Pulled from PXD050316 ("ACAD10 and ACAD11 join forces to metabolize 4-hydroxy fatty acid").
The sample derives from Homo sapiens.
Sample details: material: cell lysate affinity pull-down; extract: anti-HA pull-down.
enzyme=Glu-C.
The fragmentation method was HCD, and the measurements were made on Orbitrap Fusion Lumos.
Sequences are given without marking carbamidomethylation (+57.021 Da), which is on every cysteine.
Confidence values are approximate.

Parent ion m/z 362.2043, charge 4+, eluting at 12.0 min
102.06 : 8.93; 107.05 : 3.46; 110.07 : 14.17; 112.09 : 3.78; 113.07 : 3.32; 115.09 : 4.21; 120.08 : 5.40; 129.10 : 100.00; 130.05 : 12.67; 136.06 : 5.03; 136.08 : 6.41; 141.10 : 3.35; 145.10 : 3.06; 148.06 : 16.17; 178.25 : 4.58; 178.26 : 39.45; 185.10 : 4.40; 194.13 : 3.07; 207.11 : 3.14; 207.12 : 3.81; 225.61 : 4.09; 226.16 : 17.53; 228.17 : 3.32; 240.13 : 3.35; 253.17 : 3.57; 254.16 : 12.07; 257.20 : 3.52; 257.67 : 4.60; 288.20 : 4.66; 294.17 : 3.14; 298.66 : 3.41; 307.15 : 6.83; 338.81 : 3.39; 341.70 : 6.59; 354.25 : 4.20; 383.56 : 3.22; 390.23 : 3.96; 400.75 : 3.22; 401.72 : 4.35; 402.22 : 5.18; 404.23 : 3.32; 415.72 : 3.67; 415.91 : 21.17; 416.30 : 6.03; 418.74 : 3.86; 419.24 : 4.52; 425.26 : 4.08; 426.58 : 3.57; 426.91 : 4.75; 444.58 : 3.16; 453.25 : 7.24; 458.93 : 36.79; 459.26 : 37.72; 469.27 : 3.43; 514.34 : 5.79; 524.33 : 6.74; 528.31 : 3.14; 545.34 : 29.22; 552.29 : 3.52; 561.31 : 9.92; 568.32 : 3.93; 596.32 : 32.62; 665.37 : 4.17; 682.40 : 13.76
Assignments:
ion	m/z
y1 +E	148.06
y4 +KLR	545.34
y5 +H	682.40
y5++	341.70
y6++ +P	390.23
y7++ +G	418.74
y8++ +T	469.27
y10++ +PS	561.31
y11+++ +R	426.58
y12+++ +P	458.93
y1-H2O	130.05
y4-NH3	528.31
y5-NH3	665.37
a2	141.10
internal-PRPSTG	596.32
imm. E	102.06
imm. H	110.07
imm. R-NH3	112.09
y11+++ isotope	426.91
y12+++ isotope	459.26
Peptide call: APRPSTGPHKLRE (secure)
PTMs: none
Elemental formula: C62H104N22O18
Monoisotopic mass: 1444.7899 Da
Precursor mass error: -1.2 ppm
Cleavages seen: 9 of 12
Order not shown by the fragments: P4-S5, K10-R12